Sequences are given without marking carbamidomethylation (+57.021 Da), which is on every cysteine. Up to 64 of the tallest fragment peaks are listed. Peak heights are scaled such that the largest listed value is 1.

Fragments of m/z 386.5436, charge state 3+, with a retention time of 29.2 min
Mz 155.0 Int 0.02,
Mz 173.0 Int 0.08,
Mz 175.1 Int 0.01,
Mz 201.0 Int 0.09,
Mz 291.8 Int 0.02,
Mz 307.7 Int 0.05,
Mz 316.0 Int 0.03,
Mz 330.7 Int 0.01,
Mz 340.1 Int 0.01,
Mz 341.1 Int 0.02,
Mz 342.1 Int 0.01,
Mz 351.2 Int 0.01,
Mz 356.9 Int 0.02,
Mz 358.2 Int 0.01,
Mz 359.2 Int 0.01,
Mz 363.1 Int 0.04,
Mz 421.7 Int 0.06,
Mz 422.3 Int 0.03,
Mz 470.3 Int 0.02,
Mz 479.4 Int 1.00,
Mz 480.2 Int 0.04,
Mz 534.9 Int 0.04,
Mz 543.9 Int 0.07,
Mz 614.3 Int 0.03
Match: AEDVEPTLKR
Match confidence: 0.90
Calculated mass: 1156.6088 Da
Matched intensity: 83%
Bond coverage: 4 of 9
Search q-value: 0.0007
From protein: H(+)-exporting diphosphatase (TCDM_04844, V5BFF6)
Residues: 407-416
Measured neutral mass: 1156.609 Da
Peaks accounted for:
Mz 155.0 Int 0.02 (unknown),
Mz 173.0 Int 0.08 (a_2),
Mz 175.1 Int 0.01 (unknown),
Mz 201.0 Int 0.09 (b_2),
Mz 291.8 Int 0.02 (unknown),
Mz 307.7 Int 0.05 (y_5++),
Mz 316.0 Int 0.03 (b_3),
Mz 330.7 Int 0.01 (unknown),
Mz 340.1 Int 0.01 (unknown),
Mz 341.1 Int 0.02 (unknown),
Mz 342.1 Int 0.01 (unknown),
Mz 351.2 Int 0.01 (unknown),
Mz 356.9 Int 0.02 (unknown),
Mz 358.2 Int 0.01 (unknown),
Mz 359.2 Int 0.01 (unknown),
Mz 363.1 Int 0.04 (unknown),
Mz 421.7 Int 0.06 (y_7++),
Mz 422.3 Int 0.03 (unknown),
Mz 470.3 Int 0.02 (unknown),
Mz 479.4 Int 1.00 (y_8++),
Mz 480.2 Int 0.04 (unknown),
Mz 534.9 Int 0.04 (y_9-H2O++),
Mz 543.9 Int 0.07 (y_9++),
Mz 614.3 Int 0.03 (y_5)

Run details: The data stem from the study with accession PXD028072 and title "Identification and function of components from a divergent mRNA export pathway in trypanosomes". The sample under study is from Trypanosoma cruzi Dm28c. Recorded for this sample: strain: Dm28c; genotype: wild type. Digest: trypsin. Recorded on LTQ Orbitrap XL ETD. Expect fragment mass errors of up to 0.5 m/z.